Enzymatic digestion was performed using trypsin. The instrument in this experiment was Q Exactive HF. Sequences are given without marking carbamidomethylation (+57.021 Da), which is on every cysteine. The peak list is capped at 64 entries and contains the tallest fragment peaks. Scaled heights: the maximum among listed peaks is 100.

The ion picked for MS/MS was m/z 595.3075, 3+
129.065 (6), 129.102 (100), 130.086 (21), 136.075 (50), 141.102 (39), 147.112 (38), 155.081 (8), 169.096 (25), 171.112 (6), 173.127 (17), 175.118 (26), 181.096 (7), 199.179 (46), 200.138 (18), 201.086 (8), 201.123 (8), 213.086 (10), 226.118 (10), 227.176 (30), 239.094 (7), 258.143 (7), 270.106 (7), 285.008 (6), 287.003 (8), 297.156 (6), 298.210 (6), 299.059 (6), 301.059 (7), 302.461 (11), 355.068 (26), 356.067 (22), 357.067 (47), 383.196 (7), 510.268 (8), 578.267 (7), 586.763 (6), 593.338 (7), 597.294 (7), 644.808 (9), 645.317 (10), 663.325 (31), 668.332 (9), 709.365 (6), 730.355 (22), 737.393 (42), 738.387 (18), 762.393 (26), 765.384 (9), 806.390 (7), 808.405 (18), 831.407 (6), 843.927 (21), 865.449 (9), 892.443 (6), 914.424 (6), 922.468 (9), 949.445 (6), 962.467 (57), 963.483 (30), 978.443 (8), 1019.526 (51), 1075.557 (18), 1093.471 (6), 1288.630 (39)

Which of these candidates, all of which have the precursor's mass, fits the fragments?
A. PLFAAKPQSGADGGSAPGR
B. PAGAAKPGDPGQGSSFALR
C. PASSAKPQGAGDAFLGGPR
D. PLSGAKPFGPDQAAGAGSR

PAGAAKPGDPGQGSSFALR, choice B.

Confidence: 99%
Annotation:
a2: 141.102
b2: 169.096
y1: 175.118
b3: 226.118
internal PGD: 270.106
b4: 297.156
b9++: 383.196
y10++: 510.268
b7: 593.338
y13++: 644.808
y7: 737.393
b9: 765.384
y17++: 808.405
y18++: 843.927
y8: 865.449
y9: 922.468
y10: 1019.526
y13: 1288.630